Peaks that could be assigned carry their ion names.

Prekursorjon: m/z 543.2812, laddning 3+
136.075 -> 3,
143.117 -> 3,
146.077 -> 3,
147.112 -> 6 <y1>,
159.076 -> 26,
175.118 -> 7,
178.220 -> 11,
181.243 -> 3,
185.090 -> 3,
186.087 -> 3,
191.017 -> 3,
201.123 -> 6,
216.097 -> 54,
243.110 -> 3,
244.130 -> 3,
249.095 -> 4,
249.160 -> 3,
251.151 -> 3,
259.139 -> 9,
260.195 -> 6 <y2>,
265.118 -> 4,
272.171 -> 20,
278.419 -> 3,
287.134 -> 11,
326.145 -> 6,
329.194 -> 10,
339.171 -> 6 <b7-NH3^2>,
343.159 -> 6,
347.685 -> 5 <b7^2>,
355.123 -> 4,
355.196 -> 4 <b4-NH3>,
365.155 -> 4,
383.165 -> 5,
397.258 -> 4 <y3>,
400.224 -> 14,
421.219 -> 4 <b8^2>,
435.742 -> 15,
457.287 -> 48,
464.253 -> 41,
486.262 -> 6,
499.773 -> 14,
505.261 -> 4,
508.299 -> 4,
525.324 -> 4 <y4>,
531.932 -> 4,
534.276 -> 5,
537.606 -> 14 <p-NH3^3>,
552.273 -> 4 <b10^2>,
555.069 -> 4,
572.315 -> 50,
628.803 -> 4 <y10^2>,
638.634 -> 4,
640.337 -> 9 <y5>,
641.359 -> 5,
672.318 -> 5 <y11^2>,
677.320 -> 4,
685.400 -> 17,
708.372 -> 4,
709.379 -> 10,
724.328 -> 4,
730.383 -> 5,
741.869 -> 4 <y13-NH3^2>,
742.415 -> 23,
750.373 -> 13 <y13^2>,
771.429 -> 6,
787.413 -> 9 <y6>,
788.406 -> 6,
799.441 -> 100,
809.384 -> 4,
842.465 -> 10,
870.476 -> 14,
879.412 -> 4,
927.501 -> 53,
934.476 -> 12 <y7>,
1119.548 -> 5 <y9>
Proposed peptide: KGVSHGQFFDQHLK, 90%
Modifications: none
Molecular formula: C74H110N22O20
Calculated mass: 1626.8267 Da
Error: -3.0 ppm
Bond coverage: 11 of 13
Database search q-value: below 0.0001
Order not shown by the fragments: G2-V3, G6-Q7

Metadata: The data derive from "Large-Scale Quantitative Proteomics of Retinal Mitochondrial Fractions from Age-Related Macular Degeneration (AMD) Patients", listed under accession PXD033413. The sample was sourced from Homo sapiens. Sample conditions: material: retinal pigment epithelium, organelle-enriched fraction; clinical group: no AMD (Minnesota Grading System stage 1). Proteins were cut into peptides with trypsin. The experiment used Orbitrap Fusion Lumos as its mass spectrometer.